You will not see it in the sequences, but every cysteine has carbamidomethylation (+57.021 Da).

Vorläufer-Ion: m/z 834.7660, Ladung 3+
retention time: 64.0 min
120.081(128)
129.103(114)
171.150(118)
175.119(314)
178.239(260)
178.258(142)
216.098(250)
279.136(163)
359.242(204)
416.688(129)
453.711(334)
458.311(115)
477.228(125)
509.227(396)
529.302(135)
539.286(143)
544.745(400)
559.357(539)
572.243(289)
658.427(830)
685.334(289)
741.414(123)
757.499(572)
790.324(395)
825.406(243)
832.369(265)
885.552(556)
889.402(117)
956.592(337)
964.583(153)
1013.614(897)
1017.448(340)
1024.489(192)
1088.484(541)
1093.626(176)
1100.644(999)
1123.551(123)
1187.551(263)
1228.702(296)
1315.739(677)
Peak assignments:
175.119 y1
359.242 y3
458.311 y4
559.357 y5
658.427 y6
757.499 y7
885.552 y8
956.592 y9
1013.614 y10
1100.644 y11
1228.702 y12
1315.739 y13
572.243 b5
685.334 b6
832.369 b7
416.688 b7^2+
1017.448 b9
509.227 b9^2+
1088.484 b10
544.745 b10^2+
1187.551 b11
1024.489 b10-CH4SO
1123.551 b11-CH4SO
216.098 internal-SQ
120.081 imm(F)
Top hit: FASHEIM[+15.9949]GQAVSQSGAQVVTVALR (about even); else FASHELM[+15.9949]GQAVSQSGAQVVTVALR (about even)
I/L variants: identical fragment masses.

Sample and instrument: The sample is from Moorella thermoacetica ATCC 39073. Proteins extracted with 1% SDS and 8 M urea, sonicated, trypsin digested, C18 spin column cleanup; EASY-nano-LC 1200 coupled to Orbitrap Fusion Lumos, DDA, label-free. The sample: strain: ATCC 39073. The digestion used trypsin. Acquired on Orbitrap Fusion Lumos with HCD.